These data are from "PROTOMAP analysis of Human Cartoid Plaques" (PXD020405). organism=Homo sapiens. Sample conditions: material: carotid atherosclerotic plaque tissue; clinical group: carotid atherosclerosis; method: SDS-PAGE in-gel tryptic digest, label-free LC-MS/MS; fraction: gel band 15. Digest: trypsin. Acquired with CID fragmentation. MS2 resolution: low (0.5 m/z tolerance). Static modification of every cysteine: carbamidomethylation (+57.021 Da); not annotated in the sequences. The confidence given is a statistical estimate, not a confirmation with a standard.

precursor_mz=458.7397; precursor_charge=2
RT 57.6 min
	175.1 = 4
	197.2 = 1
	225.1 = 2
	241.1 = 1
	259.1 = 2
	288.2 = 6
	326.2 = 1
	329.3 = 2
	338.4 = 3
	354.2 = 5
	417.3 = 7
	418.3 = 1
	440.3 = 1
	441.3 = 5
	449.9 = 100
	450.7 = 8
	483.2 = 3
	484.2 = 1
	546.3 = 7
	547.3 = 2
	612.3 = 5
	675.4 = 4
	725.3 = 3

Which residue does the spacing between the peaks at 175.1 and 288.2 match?
The spacing comes out at 113.1. That corresponds to leucine or isoleucine (L/I), residue mass 113.1.

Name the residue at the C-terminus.
Residue: arginine (R).

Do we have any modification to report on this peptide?
None.

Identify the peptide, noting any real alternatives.
QLEEELR, good

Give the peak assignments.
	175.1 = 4 y1
	197.2 = 1 unknown
	225.1 = 2 b2-NH3
	241.1 = 1 unknown
	259.1 = 2 unknown
	288.2 = 6 y2
	326.2 = 1 unknown
	329.3 = 2 y5-H2O^2
	338.4 = 3 y5^2
	354.2 = 5 b3-NH3
	417.3 = 7 y3
	418.3 = 1 y3+i
	440.3 = 1 unknown
	441.3 = 5 unknown
	449.9 = 100 parent-H2O^2
	450.7 = 8 unknown
	483.2 = 3 b4-NH3
	484.2 = 1 b4-NH3+i
	546.3 = 7 y4
	547.3 = 2 y4+i
	612.3 = 5 b5-NH3
	675.4 = 4 y5
	725.3 = 3 b6-NH3

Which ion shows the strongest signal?
Peak at m/z 449.9, assigned parent-H2O^2: the whole peptide after loss of water.